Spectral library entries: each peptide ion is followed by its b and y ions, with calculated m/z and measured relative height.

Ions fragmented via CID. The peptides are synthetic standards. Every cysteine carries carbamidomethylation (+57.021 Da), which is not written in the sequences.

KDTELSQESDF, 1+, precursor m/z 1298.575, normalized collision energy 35
{474.219, 20} <b4>
{587.304, 130} <b5>
{625.246, 20} <y5>
{674.336, 90} <b6>
{712.278, 20} <y6>
{802.394, 140} <b7>
{825.362, 50} <y7>
{931.437, 340} <b8>
{954.405, 10} <y8>
{1018.469, 180} <b9>
{1055.453, 50} <y9>
{1133.496, 999} <b10>
{1170.480, 20} <y10>

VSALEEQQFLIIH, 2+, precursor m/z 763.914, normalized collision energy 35
{258.145, 50} <b3>
{269.161, 200} <y2>
{371.229, 110} <b4>
{382.245, 889} <y3>
{449.761, 10} <y7++>
{495.329, 490} <y4>
{500.271, 180} <b5>
{514.282, 30} <y8++>
{578.803, 50} <y9++>
{629.314, 130} <b6>
{635.346, 150} <y10++>
{642.397, 559} <y5>
{670.864, 390} <y11++>
{714.380, 160} <y12++>
{770.456, 100} <y6>
{885.431, 280} <b8>
{898.515, 400} <y7>
{1027.557, 849} <y8>
{1032.500, 340} <b9>
{1145.584, 999} <b10>
{1156.600, 869} <y9>
{1258.668, 270} <b11>
{1269.684, 110} <y10>
{1340.721, 40} <y11>
{1371.752, 190} <b12>

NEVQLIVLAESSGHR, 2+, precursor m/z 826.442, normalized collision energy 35
{244.093, 34} <b2>
{312.178, 23} <y2>
{343.161, 149} <b3>
{369.199, 126} <y3>
{428.717, 11} <y8++>
{456.231, 138} <y4>
{471.220, 57} <b4>
{478.251, 11} <y9++>
{543.263, 333} <y5>
{584.304, 218} <b5>
{591.336, 34} <y11++>
{655.365, 149} <y12++>
{672.306, 482} <y6>
{697.388, 344} <b6>
{704.899, 207} <y13++>
{739.386, 92} <b14++>
{743.343, 815} <y7>
{769.420, 138} <y14++>
{796.456, 390} <b7>
{856.427, 735} <y8>
{909.540, 207} <b8>
{955.496, 999} <y9>
{980.578, 218} <b9>
{1068.580, 574} <y10>
{1109.620, 115} <b10>
{1181.664, 264} <y11>
{1196.652, 57} <b11>
{1283.684, 23} <b12>
{1309.722, 207} <y12>
{1340.706, 11} <b13>
{1408.791, 80} <y13>
{1477.765, 126} <b14>